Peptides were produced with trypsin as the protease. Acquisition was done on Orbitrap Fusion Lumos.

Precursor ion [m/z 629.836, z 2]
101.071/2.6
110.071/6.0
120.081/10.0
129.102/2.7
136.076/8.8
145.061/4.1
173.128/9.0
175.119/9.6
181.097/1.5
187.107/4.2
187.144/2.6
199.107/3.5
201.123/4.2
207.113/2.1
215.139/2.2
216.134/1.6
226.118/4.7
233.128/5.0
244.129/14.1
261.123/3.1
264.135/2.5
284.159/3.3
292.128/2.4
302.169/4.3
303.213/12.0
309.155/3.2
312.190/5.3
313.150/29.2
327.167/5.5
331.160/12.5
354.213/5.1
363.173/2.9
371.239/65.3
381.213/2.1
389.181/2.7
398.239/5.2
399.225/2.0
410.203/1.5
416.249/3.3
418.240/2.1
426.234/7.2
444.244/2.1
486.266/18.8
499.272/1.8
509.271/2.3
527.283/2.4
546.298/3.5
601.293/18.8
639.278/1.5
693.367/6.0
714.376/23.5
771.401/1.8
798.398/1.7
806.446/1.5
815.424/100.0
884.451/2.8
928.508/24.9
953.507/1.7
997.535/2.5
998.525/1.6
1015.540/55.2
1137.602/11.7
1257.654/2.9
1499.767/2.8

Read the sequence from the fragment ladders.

Precursor (2+) at m/z 629.836: neutral mass 1257.657 Da.

Start at 19.018 (water plus a proton) and follow the y series from the C-terminus:
y1 175.119: +156.101 = R
y3 371.239: +196.120 = a gap that could be P + V
y4 486.266: +115.027 = D
y5 601.293: +115.027 = D
y6 714.376: +113.083 = L/I
y7 815.424: +101.048 = T
y8 928.508: +113.084 = L/I
y9 1015.540: +87.032 = S
MH+ minus the last y ion: 243.12 = a gap that could be D + K, or R + S

With a proton (1.007) as the starting point, the b ladder from the N-terminus reads:
b2 145.061: +144.054 = a gap that could be G + S
b3 244.129: +99.068 = V
b4 331.160: +87.031 = S
b5 444.244: +113.084 = L/I

Partial sequence: {144.054}VSLTLDD{196.120}R. L = Leu or Ile.

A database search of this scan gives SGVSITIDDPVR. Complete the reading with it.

- SG: calculated 144.053, observed 144.054
- PV: calculated 196.121, observed 196.120
Peptide mass: 1257.656 Da (calculated).

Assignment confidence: 0.99
Ion assignments:
m/z 145.061: b2
m/z 173.128: SI-CO internal
m/z 175.119: y1
m/z 187.107: VS internal
m/z 187.144: IT-CO internal
m/z 201.123: SI internal
m/z 215.139: IT internal
m/z 216.134: a3
m/z 226.118: b3-H2O
m/z 244.129: b3
m/z 284.159: SIT-H2O internal
m/z 302.169: SIT internal
m/z 313.150: b4-H2O
m/z 331.160: b4
m/z 354.213: y3-NH3
m/z 371.239: y3
m/z 416.249: a5
m/z 426.234: b5-H2O
m/z 444.244: b5
m/z 486.266: y4
m/z 499.272: y9-H2O^2
m/z 527.283: b6-H2O
m/z 601.293: y5
m/z 714.376: y6
m/z 798.398: y7-NH3
m/z 815.424: y7
m/z 928.508: y8
m/z 997.535: y9-H2O
m/z 1015.540: y9